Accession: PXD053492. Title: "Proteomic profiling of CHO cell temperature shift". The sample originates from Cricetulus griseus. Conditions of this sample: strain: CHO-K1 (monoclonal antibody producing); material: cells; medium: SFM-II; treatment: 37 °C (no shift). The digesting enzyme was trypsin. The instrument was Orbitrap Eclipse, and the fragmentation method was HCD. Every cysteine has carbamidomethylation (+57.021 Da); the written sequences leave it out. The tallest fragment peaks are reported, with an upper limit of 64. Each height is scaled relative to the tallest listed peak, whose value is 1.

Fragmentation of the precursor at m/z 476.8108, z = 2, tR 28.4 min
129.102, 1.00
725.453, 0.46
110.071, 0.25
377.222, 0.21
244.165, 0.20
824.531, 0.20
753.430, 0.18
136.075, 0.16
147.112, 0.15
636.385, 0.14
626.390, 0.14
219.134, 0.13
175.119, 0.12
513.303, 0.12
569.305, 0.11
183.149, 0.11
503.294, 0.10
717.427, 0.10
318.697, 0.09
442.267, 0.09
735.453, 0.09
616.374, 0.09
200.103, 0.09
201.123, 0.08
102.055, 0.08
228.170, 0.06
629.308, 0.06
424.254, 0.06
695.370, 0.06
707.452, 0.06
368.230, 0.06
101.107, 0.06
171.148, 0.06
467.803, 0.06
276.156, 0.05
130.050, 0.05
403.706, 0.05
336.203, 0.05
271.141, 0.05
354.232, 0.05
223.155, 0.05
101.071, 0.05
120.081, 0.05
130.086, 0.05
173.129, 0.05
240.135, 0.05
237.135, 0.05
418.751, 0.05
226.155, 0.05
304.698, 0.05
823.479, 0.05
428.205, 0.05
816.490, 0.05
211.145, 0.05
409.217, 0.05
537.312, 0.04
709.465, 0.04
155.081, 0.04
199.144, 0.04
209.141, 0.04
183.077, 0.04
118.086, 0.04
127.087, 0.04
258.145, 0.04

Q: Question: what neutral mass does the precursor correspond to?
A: The m/z less the proton mass (1.00728), all multiplied by 2, is 951.607 Da.

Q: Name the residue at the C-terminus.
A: The residue is lysine (K).

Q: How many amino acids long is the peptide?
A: It contains 9 residues.

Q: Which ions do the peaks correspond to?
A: y1 (147.11), y2 (244.17), y4 (442.27), y5 (513.30), y6 (626.39), y7 (725.45), y8 (824.53), b2 (228.17), b7 (709.47), y1-H2O (129.10), y1-NH3 (130.09), y2-H2O (226.16), y4-H2O (424.25), y7-H2O (707.45), y7-H2O(2+) (354.23), b2-NH3 (211.15), a1 (101.11), prec-H2O(2+) (467.80)

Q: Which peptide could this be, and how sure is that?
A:
  KVVIAPTPK [99%]

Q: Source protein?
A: Deoxynucleotidyltransferase terminal-interacting protein 2 (Dnttip2, G3IG95), residues 107 to 115.

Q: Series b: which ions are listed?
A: b2 and b7.

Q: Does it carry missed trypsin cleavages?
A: 1 missed: after K1.

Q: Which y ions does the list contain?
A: y1, y2, y4, y5, y6, y7 and y8.